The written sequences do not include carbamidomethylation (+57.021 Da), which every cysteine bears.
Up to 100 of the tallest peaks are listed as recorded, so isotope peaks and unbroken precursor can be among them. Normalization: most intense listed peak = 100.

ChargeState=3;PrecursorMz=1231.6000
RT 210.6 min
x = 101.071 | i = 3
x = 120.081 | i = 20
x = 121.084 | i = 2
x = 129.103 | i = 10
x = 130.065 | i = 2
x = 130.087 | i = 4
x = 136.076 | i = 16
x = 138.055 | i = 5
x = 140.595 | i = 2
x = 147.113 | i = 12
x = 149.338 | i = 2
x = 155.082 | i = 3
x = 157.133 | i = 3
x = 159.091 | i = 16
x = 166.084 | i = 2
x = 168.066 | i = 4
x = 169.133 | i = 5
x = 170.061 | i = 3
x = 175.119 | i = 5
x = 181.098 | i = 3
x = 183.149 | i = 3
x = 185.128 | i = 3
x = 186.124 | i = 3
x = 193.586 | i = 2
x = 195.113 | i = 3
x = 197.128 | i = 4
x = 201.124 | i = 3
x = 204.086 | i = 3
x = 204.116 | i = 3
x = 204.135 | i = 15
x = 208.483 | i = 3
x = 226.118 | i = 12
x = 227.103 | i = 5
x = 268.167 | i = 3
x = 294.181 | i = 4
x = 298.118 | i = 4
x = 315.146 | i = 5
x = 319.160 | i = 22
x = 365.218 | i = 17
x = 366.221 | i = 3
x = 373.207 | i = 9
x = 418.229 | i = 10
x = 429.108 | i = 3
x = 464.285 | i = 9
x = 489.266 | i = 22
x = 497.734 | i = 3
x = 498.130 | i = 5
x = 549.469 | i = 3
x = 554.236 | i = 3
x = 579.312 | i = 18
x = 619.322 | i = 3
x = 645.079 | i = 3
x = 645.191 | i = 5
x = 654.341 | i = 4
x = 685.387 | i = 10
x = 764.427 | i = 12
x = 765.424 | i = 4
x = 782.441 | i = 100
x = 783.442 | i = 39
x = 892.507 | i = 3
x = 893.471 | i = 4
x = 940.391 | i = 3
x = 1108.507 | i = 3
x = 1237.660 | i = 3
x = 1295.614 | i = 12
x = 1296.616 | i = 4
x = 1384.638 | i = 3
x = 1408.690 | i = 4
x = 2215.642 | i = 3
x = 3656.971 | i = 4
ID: LAEPQLREENDLGLFGYWQTEEYQPPVAVDGK isolated at M+1 (prob. 0.65); or LAEPQLREENDLGLFGYWQ[Deamidated]TEEYQPPVAVDGK (prob. 0.15); or LAEPQLREENDLGLFGYWQTEEYQ[Deamidated]PPVAVDGK (prob. 0.10)
From protein: DNA repair protein complementing XP-C cells (XPC, Q01831) | Species: Homo sapiens | Precursor neutral mass: 3691.778 Da (M+1 peak)
Peaks accounted for (first sequence): imm. Q 101.071, imm. F 120.081, imm. F M+1 121.084, y1-H2O+ 129.103, y1-NH3+ 130.087, imm. Y 136.076, y1+ 147.113, a2+ 157.133, imm. W 159.091, int. PV-CO 169.133, b2+ 185.128, y2-H2O+ 186.124, int. PP 195.113, int. PV 197.128, y2+ 204.135, int. PQ 226.118, int. EP 227.103, int. PVA 268.167, int. PPV 294.181, int. WQ 315.146, y3+ 319.160, int. PPVA 365.218, int. PPVA M+1 366.221, y4+ 418.229, int. PPVAV 464.285, y5+ 489.266, int. FGYW 554.236, int. PPVAVD 579.312, y7+ 685.387, y8-H2O+ 764.427, y8-H2O+ M+1 765.424, y8+ 782.441, y8+ M+1 783.442, y9-NH3+ 893.471, b11+ 1295.614, b11+ M+1 1296.616

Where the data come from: The sample derives from Homo sapiens. Conditions of this sample: material: peripheral blood mononuclear cells; treatment: inflammatory stimulation plus dexamethasone; extract: nuclear proteins; method: Q Exactive LC-MS/MS. Protein digestion was performed with trypsin. Fragmented using HCD.